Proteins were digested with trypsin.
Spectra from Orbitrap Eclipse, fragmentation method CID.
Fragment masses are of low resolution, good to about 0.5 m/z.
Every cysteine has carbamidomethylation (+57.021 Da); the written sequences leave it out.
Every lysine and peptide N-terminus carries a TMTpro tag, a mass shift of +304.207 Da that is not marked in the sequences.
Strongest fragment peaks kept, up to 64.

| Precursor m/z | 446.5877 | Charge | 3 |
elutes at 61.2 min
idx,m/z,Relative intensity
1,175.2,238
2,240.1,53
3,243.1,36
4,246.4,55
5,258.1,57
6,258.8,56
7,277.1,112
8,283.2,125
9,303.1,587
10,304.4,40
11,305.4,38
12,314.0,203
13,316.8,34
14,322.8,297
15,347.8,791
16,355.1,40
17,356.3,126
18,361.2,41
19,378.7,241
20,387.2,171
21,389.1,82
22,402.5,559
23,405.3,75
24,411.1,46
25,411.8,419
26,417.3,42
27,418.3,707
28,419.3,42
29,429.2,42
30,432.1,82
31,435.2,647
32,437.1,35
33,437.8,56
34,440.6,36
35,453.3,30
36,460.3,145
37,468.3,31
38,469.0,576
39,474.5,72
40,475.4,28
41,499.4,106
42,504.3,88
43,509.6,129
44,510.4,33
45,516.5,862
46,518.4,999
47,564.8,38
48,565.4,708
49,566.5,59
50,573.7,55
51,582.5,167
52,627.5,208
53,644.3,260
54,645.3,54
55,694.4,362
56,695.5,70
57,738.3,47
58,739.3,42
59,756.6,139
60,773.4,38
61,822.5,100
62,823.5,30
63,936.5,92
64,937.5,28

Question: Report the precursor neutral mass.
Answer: Using (m/z − 1.00728) × 3, the mass is 1336.741 Da.

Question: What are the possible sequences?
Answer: LFEQNVQR
ID confidence: very strong

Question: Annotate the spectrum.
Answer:
- y1, 175.2
- y2, 303.1
- y3, 402.5
- y4, 516.5
- y4++, 258.8
- y5, 644.3
- y5++, 322.8
- y6, 773.4
- y6++, 387.2
- b1, 418.3
- b2, 565.4
- b3, 694.4
- b4, 822.5
- b4++, 411.8
- b5, 936.5
- b5++, 469.0
- b6++, 518.4
- b7++, 582.5
- b6-H2O++, 509.6
- b1 isotope, 419.3
- b2 isotope, 566.5
- y5 isotope, 645.3
- b3 isotope, 695.5
- b4 isotope, 823.5
- b5 isotope, 937.5

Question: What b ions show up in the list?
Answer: b1, b2, b3, b4, b5, b6 and b7.